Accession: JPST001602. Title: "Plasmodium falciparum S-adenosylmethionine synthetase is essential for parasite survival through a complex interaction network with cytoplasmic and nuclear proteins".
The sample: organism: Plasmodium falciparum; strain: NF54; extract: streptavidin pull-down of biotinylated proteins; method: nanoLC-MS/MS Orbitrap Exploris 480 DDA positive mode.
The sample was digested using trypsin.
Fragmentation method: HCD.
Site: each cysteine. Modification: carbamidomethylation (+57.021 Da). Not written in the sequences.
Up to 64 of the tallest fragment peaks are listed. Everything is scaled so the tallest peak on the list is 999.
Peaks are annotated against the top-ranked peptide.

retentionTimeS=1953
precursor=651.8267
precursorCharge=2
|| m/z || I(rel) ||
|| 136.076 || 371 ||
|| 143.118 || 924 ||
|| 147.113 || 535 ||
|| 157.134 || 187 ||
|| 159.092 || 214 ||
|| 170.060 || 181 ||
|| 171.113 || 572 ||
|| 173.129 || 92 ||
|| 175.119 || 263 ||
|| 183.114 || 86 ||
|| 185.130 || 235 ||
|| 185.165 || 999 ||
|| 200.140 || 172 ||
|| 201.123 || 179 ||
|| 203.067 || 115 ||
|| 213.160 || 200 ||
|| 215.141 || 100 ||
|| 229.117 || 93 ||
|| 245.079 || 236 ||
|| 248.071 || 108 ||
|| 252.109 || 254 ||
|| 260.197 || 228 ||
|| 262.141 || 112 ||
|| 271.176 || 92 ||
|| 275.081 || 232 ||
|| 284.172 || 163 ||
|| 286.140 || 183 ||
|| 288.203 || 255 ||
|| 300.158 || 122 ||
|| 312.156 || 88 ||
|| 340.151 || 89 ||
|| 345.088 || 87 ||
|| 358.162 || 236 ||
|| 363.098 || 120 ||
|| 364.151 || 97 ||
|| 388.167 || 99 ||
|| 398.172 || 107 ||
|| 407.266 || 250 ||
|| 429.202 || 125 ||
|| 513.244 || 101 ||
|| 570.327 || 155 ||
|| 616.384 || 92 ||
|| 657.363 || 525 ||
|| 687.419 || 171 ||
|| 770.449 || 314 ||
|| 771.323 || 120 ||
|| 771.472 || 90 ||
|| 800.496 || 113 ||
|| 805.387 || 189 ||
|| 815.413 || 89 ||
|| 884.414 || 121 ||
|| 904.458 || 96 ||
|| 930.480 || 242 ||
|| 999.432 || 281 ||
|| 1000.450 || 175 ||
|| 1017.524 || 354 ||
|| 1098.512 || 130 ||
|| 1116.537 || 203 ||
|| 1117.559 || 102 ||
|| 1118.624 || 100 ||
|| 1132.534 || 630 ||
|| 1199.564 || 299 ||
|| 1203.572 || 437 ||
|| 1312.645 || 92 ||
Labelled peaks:
* 147.113 = y1
* 260.197 = y2
* 407.266 = y3
* 570.327 = y4
* 657.363 = y5
* 770.449 = y6
* 930.480 = y7
* 1132.534 = y9
* 1203.572 = y10
* 171.113 = b2
* 286.140 = b3
* 143.118 = a2
* 173.129 = internal-IS-CO
* 183.114 = internal-IS-H2O
* 201.123 = internal-IS
* 203.067 = internal-DS
* 248.071 = internal-SC
* 345.088 = internal-DSC-H2O
* 363.098 = internal-DSC
* 398.172 = internal-SYF
* 136.076 = Imm-Y
Putative peptide: VADSCISYFLK
Conf.: high
Competing matches: none close
PTMs: only the fixed ones
Monoisotopic mass: 1301.6326 Da
Precursor mass error: +4.8 ppm
Order not fixed by the main ion series: none
Likely also present: VIEDIALTVDIEENDHK [z=3] - b2 213.160, y2 284.172, y4 513.244, y6 771.323, y7 884.414, y8 999.432, y9 1098.512, y11 1312.645